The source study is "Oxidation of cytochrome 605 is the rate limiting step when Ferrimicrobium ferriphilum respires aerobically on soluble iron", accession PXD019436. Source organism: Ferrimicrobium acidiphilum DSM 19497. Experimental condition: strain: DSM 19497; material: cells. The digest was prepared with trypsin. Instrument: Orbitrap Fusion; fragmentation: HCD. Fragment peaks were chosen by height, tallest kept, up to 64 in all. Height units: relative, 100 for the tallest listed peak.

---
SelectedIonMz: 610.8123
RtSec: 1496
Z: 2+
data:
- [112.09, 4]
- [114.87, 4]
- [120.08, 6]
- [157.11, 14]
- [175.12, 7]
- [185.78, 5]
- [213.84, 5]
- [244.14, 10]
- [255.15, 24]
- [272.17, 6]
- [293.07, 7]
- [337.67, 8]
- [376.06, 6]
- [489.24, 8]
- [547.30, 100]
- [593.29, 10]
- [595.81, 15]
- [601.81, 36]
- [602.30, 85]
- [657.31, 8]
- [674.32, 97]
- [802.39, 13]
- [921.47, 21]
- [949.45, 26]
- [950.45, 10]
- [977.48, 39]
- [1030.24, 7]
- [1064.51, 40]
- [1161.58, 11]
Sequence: RSPAFDQFPR
Reliability: 0.99
Formula: C55H81N17O15; Precursor mass error: +0.2 ppm; Backbone bonds with an ion: 6 of 9; Source protein: 1,4-dihydroxy-2-naphthoyl-CoA synthase (menB1, A0A0D8FU93); Residues: 267-276; Protein's organism: Ferrimicrobium acidiphilum; Order not shown by the fragments: P3-D6
Fragment assignments:
112.09 → R-NH3 immonium
120.08 → F immonium
157.11 → y1-H2O
175.12 → y1
244.14 → b2
255.15 → y2-NH3
272.17 → y2
337.67 → b6++
489.24 → y8++
547.30 → y4
601.81 → p-H2O++
602.30 → p-NH3++
674.32 → b6
802.39 → b7
949.45 → b8
977.48 → y8
1064.51 → y9